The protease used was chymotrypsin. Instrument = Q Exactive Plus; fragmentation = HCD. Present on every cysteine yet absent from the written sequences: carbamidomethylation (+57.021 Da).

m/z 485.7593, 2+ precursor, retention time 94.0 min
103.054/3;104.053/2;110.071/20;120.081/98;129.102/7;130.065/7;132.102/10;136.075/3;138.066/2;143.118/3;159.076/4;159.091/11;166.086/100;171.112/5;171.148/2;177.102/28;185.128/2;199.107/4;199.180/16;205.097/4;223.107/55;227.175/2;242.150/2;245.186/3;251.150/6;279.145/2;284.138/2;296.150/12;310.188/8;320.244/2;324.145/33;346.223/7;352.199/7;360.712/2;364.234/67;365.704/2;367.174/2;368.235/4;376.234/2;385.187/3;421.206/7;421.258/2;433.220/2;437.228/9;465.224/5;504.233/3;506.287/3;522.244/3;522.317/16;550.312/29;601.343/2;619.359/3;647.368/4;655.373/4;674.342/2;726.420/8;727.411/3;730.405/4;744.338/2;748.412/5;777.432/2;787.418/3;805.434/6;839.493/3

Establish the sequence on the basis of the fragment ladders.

The precursor ion (m/z 485.7593, charge 2+) has a neutral mass of 969.504 Da.

Reading from the C-terminal end, the y series starts at water plus a proton (19.018):
y1 166.086: +147.068 = F
y2 223.107: +57.021 = G
y4 421.206: +198.099 = possibly P + T (order not shown)
y6 744.338: +323.132 = possibly H + W (order not shown)
Subtract the last y ion from the whole peptide (MH+): 226.17 = maybe L/I + L/I

b ions in order from the N-terminus, measured from a proton (1.007):
b2 227.175: +226.168 = maybe L/I + L/I
b3 364.234: +137.059 = H
b4 550.312: +186.078 = W
b5 647.368: +97.056 = P
b6 748.412: +101.044 = T
b7 805.434: +57.022 = G
MH+ minus water minus the last b ion: 147.07 = F

Together the steps give [226.168 Da]HWPTGF, with each open stretch written as its mass.

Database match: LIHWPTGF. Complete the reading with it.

The gap of 226.168 is LI, calculated 226.168.
Calculated mass 969.507 Da; observed 969.504 Da.

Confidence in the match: 99%
Assignments: y1+ at 166.086, y2+ at 223.107, y4+ at 421.206, y6+ at 744.338, b2+ at 227.175, b3+ at 364.234, b4+ at 550.312, b5+ at 647.368, b6+ at 748.412, b7+ at 805.434, y2-H2O+ at 205.097, b3-H2O+ at 346.223, b6-H2O+ at 730.405, b6-H2O++ at 365.704, b7-H2O+ at 787.418, a2+ at 199.180, a4+ at 522.317, int. TG at 159.076, int. PT-CO at 171.112, int. PT at 199.107, int. IH at 251.150, int. WP at 284.138, int. HW-CO at 296.150, int. HW at 324.145, int. WPT-H2O at 367.174, int. WPT at 385.187, int. IHW at 437.228, int. HWPT at 522.244, imm(H) at 110.071, imm(F) at 120.081, imm(W) at 159.091